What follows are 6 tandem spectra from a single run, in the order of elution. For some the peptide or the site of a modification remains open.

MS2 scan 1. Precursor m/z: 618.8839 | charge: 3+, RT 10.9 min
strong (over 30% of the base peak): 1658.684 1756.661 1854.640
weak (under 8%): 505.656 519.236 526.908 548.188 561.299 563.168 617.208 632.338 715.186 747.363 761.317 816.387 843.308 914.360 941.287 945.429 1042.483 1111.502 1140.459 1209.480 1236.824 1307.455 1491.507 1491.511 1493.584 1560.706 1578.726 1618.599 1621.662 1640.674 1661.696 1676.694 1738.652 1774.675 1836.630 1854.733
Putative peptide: no reliable match

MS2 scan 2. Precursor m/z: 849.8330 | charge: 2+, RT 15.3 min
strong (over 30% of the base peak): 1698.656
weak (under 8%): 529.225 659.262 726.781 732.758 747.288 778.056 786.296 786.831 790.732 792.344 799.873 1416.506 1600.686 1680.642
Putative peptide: AGDY[+79.9663]TY[+79.9663]REGLEHK [0.30]; alternatively AGDY[+79.9663]T[+79.9663]YREGLEHK [0.15]; alternatively AGDYT[+79.9663]Y[+79.9663]REGLEHK [0.10]
Ions assigned for the first candidate: 1698.656 is precursor

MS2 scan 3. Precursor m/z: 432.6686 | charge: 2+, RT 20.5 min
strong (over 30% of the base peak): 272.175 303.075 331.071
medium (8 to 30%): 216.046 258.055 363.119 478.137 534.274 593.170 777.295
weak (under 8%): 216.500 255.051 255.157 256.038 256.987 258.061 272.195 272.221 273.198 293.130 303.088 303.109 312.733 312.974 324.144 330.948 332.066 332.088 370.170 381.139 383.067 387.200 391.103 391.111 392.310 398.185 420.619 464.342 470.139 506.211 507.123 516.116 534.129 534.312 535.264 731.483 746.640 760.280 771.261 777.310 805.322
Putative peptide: unidentified

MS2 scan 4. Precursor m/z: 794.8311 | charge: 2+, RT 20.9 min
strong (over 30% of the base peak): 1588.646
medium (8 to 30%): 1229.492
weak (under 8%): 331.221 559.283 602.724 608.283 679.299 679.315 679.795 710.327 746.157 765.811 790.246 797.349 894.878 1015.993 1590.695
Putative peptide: unidentified

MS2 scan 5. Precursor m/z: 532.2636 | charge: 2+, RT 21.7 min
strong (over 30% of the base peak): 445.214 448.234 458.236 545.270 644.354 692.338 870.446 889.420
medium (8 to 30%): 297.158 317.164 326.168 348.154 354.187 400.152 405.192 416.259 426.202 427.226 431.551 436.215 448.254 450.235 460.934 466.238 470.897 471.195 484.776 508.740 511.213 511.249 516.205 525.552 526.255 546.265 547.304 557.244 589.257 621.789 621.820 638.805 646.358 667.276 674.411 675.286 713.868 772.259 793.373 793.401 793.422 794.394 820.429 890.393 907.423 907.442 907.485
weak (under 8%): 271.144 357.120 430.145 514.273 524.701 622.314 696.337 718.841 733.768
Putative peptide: GVNTFSPEGR [0.98]
Elemental formula: C45H70N14O16 | Precursor error: +3.0 ppm | Explained intensity: 39% | Species: Homo sapiens | Residues whose order the peaks leave open: G1-V2, P7-G9
Ions assigned: 458.236 is y4, 545.270 is y5, 692.338 is y6, 793.373 is y7, 907.423 is y8, 271.144 is b3, 889.420 is b9, 890.393 is y8-17, 445.214 is y8-18^2, 589.257 is b6-17

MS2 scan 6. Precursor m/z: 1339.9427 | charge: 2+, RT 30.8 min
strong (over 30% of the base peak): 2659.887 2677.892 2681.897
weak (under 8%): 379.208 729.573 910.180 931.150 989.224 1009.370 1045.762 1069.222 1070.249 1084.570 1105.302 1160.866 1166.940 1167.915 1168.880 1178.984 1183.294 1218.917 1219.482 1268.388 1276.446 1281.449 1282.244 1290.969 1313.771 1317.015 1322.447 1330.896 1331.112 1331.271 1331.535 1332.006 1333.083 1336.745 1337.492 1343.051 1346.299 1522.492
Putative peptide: none found

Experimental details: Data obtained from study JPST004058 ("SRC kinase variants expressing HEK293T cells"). organism=Homo sapiens. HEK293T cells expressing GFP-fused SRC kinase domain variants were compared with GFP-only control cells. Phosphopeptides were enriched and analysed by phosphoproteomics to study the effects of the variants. The sample: strain: HEK293T; material: cell lysate; extract: TiO2 phosphopeptide enrichment. Digestion: trypsin.